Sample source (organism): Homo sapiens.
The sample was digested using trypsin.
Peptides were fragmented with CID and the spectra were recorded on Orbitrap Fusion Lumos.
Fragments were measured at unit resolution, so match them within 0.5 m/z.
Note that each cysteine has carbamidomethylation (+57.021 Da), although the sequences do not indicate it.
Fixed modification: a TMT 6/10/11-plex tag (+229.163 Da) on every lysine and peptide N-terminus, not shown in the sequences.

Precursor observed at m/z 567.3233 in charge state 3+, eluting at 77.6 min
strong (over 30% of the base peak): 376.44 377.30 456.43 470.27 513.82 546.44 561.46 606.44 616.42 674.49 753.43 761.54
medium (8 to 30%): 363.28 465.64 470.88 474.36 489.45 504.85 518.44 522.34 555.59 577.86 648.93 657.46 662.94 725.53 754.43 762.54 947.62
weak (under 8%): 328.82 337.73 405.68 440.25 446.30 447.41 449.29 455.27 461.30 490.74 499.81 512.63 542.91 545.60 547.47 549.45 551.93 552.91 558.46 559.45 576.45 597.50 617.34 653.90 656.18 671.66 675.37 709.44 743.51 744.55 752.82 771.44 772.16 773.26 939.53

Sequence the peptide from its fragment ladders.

Neutral precursor mass: 1698.948 Da, from m/z 567.3233 at charge 3+.

y ladder from the C-terminus, baseline water + proton = 19.018:
y1 376.44: +357.42 = K(+229.16)
y2 489.45: +113.01 = L/I
y3 546.44: +56.99 = G
y4 674.49: +128.05 = Q
y5 761.54: +87.05 = S
y6 947.62: +186.08 = W
Step from the last y ion to MH+: 752.34 = a gap of unknown composition

b ions: N-terminus first, starting mass one proton (1.007):
b2 446.30: +445.29 = possibly D + T, or E + S, after taking off the terminal +229.16 (order not shown)
b4 616.42: +170.12 = possibly A + V, or G + L/I (order not shown)
b5 753.43: +137.01 = H
b6 939.53: +186.10 = W

Together the steps give <445.29><170.12>HWSQGLK, with each open stretch written as its mass. Leu and Ile weigh the same, so both are written L.

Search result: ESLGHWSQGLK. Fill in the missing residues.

- [TMT6plex]-ES: calculated 445.238, observed 445.29
- LG: calculated 170.106, observed 170.12
Whole peptide: calculated 1698.946 Da, measured 1698.948.

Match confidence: near certain, 99%
Fragment ions: y(5) at 761.54, y(3) at 546.44, b(5) at 753.43, prec-H2O+++ at 561.46, b(6)++ at 470.27, b(5)++ at 377.30, b(7)++ at 513.82, y(1) at 376.44, y(4) at 674.49, b(9)++ at 606.44, b(4) at 616.42, b(7)-H2O++ at 504.85, y(2) at 489.45, b(8)++ at 577.86, y(6) at 947.62, y(6)++ at 474.36, y(5) 13C at 762.54, b(5) 13C at 754.43, y(4)-NH3 at 657.46, y(3) 13C at 547.47, y(7)++ at 542.91, b(2) at 446.30, y(5)-H2O at 743.51, y(4) 13C at 675.37, b(6) at 939.53, b(4) 13C at 617.34